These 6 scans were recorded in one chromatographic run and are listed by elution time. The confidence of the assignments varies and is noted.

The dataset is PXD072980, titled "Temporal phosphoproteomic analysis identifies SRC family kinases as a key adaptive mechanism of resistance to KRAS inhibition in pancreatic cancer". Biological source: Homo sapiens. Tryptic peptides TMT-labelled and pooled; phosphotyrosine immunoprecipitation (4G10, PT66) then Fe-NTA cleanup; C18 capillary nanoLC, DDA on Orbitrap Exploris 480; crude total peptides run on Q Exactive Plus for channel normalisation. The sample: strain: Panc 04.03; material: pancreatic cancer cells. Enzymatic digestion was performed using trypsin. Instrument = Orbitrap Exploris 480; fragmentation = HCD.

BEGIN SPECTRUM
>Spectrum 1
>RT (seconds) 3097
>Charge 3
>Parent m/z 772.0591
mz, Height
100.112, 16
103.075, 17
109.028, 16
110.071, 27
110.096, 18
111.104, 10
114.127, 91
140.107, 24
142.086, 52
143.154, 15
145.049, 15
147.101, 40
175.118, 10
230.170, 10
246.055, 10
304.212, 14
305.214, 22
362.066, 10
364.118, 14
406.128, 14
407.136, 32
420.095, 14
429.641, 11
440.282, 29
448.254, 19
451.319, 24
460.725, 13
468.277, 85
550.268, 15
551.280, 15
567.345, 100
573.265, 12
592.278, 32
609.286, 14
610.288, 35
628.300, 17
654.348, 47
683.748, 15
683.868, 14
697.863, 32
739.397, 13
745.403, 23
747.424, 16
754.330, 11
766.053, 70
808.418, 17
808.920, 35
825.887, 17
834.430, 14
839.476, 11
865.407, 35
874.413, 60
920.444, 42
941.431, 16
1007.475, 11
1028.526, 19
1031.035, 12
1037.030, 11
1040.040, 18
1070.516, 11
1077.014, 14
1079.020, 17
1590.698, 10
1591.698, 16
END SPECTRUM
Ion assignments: 451.319 is y1, 920.444 is y4, 460.725 is y4²⁺, 1007.475 is y5, 825.887 is y11²⁺, 874.413 is y12²⁺, 468.277 is b1, 567.345 is b2, 654.348 is b9²⁺, 697.863 is b10²⁺, 865.407 is y12-H2O²⁺, 440.282 is a1, 739.397 is p-H3PO4³⁺, 766.053 is p-H2O³⁺, 305.214 is intact tag
Assignment: (tmtpro)-YVPPSSTDRSPY(ph)EK(tmtpro) 0.90
Modified residues: a TMTpro tag on the N-terminus, phosphorylation on Y12 and a TMTpro tag on K14
Taxon: Homo sapiens

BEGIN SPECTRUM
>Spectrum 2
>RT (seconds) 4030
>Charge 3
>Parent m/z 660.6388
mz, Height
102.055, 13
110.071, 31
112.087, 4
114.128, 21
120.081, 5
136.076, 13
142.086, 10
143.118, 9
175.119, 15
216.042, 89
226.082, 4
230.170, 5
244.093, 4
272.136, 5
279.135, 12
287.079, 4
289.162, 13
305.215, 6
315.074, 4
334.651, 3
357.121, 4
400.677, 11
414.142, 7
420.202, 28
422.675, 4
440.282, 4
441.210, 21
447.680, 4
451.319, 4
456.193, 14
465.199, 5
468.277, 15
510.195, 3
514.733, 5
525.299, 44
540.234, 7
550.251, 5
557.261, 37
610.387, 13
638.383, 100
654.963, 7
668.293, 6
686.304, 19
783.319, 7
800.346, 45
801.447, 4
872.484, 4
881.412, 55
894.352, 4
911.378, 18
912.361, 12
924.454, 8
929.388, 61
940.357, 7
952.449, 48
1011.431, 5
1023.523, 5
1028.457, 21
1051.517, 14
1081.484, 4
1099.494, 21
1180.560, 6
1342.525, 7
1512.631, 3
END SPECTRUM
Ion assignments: 175.119 is y1, 289.162 is y2, 420.202 is y3, 557.261 is y4, 279.135 is y4²⁺, 686.304 is y5, 800.346 is y6, 400.677 is y6²⁺, 929.388 is y7, 465.199 is y7²⁺, 1028.457 is y8, 514.733 is y8²⁺, 1099.494 is y9, 550.251 is y9²⁺, 1342.525 is y10, 1512.631 is y12, 468.277 is b1, 525.299 is b2, 638.383 is b3, 881.412 is b4, 952.449 is b5, 1051.517 is b6, 1180.560 is b7, 272.136 is y2-NH3, 540.234 is y4-NH3, 668.293 is y5-H2O, 334.651 is y5-H2O²⁺, 783.319 is y6-NH3, 911.378 is y7-H2O, 912.361 is y7-NH3, 456.193 is y7-H2O²⁺, 1011.431 is y8-NH3, 1081.484 is y9-H2O, 440.282 is a1, 610.387 is a3, 924.454 is a5, 1023.523 is a6, 654.963 is p-NH3³⁺, 226.082 is internal EN-H2O, 244.093 is internal EN, 287.079 is internal Y(ph)A-CO, 315.074 is internal Y(ph)A, 357.121 is internal IY(ph), 414.142 is internal GIY(ph), 510.195 is internal ENEH, 102.055 is immonium E, 110.071 is immonium H, 112.087 is immonium R-NH3, 136.076 is immonium Y, 216.042 is immonium Y(ph), 305.215 is intact tag
Assignment: (tmtpro)-YGIY(ph)AVENEHMNR 0.99
Modified residues: a TMTpro tag on the N-terminus and phosphorylation on Y4
Taxon: Homo sapiens

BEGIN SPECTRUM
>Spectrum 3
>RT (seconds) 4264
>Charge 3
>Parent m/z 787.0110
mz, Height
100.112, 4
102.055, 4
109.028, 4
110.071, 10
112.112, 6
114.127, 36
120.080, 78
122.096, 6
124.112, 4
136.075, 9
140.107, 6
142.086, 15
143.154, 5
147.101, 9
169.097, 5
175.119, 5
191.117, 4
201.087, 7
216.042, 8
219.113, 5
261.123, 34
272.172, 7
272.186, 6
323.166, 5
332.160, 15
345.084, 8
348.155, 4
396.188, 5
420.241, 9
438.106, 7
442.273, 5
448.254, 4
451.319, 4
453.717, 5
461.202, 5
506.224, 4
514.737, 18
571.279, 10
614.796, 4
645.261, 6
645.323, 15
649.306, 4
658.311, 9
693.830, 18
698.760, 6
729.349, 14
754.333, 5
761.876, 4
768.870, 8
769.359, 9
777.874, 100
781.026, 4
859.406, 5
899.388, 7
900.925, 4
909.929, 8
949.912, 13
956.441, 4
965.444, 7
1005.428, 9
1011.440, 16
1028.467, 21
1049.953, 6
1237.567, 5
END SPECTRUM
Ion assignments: 175.119 is y1, 272.172 is y2, 645.323 is y5, 323.166 is y5²⁺, 1028.467 is y9, 514.737 is y9²⁺, 571.279 is y10²⁺, 614.796 is y11²⁺, 658.311 is y12²⁺, 693.830 is y13²⁺, 729.349 is y14²⁺, 777.874 is y15²⁺, 859.406 is y16²⁺, 949.912 is y17²⁺, 1049.953 is y19²⁺, 261.123 is b2, 332.160 is b3, 461.202 is b4, 1011.440 is y9-NH3, 506.224 is y9-NH3²⁺, 649.306 is y12-H2O²⁺, 768.870 is y15-H2O²⁺, 769.359 is y15-NH3²⁺, 900.925 is y17-H3PO4²⁺, 965.444 is y18-H3PO4²⁺, 1005.428 is y18-H2O²⁺, 169.097 is internal PA, 191.117 is internal FA-CO, 201.087 is internal AE, 219.113 is internal FA, 345.084 is internal T(ph)Y, 348.155 is internal FAE, 102.055 is immonium E, 120.080 is immonium F, 136.075 is immonium Y
Assignment: (ac)-AFAET(ph)YPAASSLPNGDC(cam)GRPR 0.80; (ac)-AFAETY(ph)PAASSLPNGDC(cam)GRPR 0.20
The site of the modification is ambiguous.
Taxon: Homo sapiens

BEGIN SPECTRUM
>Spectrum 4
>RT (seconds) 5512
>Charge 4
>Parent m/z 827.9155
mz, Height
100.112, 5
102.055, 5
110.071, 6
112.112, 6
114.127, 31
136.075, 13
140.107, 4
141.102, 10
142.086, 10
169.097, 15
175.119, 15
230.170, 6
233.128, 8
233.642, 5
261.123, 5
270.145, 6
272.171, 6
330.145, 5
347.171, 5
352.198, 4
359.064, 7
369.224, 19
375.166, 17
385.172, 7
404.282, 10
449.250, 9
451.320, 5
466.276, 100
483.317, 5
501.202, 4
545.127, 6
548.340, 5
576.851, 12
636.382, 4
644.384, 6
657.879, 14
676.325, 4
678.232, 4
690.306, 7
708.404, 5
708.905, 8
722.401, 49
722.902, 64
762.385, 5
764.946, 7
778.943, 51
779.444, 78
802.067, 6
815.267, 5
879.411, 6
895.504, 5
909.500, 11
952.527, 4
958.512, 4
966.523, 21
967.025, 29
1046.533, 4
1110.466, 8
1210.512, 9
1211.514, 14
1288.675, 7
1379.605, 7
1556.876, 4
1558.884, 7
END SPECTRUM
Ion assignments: 175.119 is y1, 272.171 is y2, 369.224 is y3, 466.276 is y4, 233.642 is y4²⁺, 636.382 is y6, 879.411 is y7, 1210.512 is y10, 404.282 is b1, 483.317 is b3²⁺, 657.879 is b6²⁺, 722.401 is b7²⁺, 1556.876 is b8, 778.943 is b8²⁺, 352.198 is y3-NH3, 449.250 is y4-NH3, 270.145 is internal PAT, 375.166 is internal PYN, 385.172 is internal PATD, 545.127 is internal DDY(ph)A, 102.055 is immonium E, 136.075 is immonium Y, 722.902 is b7²⁺ isotope, 779.444 is b8²⁺ isotope
Assignment: (tmtpro)-VK(tmtpro)EEGYELPYNPATDDY(ph)AVPPPR 0.99
Modified residues: a TMTpro tag on the N-terminus, a TMTpro tag on K2 and phosphorylation on Y17
Taxon: Homo sapiens

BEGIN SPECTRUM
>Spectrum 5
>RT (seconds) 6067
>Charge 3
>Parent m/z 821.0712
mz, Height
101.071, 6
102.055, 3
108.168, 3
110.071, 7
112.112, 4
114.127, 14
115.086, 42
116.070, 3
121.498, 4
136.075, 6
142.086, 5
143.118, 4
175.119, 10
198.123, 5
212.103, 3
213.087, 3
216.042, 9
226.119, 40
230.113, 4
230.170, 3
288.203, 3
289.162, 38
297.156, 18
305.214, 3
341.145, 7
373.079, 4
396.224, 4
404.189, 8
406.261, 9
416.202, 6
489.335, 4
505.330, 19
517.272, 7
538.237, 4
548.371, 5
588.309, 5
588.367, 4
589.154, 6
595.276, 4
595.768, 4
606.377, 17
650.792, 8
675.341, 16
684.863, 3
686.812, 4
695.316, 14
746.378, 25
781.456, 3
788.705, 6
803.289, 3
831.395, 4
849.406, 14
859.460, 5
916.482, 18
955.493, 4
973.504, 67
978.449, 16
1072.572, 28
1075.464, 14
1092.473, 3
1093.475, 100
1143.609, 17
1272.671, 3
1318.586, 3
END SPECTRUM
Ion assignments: 175.119 is y1, 289.162 is y2, 404.189 is y3, 517.272 is y4, 588.309 is y5, 675.341 is y6, 746.378 is y7, 859.460 is y8, 916.482 is y9, 973.504 is y10, 1072.572 is y11, 1143.609 is y12, 684.863 is y14²⁺, 406.261 is b1, 505.330 is b2, 606.377 is b3, 849.406 is b4, 978.449 is b5, 1093.475 is b6, 1318.586 is b8, 955.493 is y10-H2O, 588.367 is b3-H2O, 831.395 is b4-H2O, 1075.464 is b6-H2O, 198.123 is internal PQ-CO, 212.103 is internal ASA-H2O, 213.087 is internal DP, 226.119 is internal PQ, 230.113 is internal ASA, 297.156 is internal PQA, 341.145 is internal DPQ, 373.079 is internal Y(ph)E, 396.224 is internal PQAV, 589.154 is internal TY(ph)ED, 101.071 is immonium Q, 102.055 is immonium E, 136.075 is immonium Y, 216.042 is immonium Y(ph), 305.214 is intact tag
Assignment: (tmtpro)-TVTY(ph)EDPQAVGGLASALDNR 0.99
Modified residues: a TMTpro tag on the N-terminus and phosphorylation on Y4
Taxon: Homo sapiens

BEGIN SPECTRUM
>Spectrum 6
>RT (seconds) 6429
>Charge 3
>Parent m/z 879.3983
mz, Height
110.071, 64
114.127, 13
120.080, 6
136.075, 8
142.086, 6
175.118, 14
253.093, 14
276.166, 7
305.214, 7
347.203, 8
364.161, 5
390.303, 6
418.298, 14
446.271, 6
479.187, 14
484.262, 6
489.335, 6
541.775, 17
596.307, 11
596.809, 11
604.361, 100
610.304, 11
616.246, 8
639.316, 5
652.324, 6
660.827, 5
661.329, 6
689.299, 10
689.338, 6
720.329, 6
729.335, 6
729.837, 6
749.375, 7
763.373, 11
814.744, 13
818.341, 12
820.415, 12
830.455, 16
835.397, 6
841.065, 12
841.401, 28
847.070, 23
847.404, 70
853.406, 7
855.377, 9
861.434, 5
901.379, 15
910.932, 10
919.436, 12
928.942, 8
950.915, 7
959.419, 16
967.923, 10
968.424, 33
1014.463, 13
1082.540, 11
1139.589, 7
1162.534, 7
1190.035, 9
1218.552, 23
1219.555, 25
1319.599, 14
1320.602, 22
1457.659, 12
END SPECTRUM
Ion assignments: 175.118 is y1, 276.166 is y2, 347.203 is y3, 446.271 is y4, 689.299 is y5, 818.341 is y6, 418.298 is b1, 489.335 is b2, 604.361 is b3, 830.455 is b5, 484.262 is b6²⁺, 1082.540 is b7, 541.775 is b7²⁺, 610.304 is b8²⁺, 660.827 is b9²⁺, 689.338 is b10²⁺, 901.379 is y7-H3PO4, 1014.463 is y8-H3PO4, 1218.552 is y10-H3PO4, 1319.599 is y11-H3PO4, 967.923 is y16-H3PO4²⁺, 390.303 is a1, 253.093 is internal HD, 364.161 is internal PEH, 479.187 is internal DPEH, 616.246 is internal PEHDH, 110.071 is immonium H, 120.080 is immonium F, 136.075 is immonium Y, 305.214 is intact tag, 661.329 is b9²⁺ isotope, 1219.555 is y10-H3PO4 isotope, 1320.602 is y11-H3PO4 isotope
Assignment: (tmtpro)-IADPEHDHTGFLT(ph)EY(ph)VATR 0.99
Modified residues: a TMTpro tag on the N-terminus, phosphorylation on T13 and phosphorylation on Y15
Taxon: Homo sapiens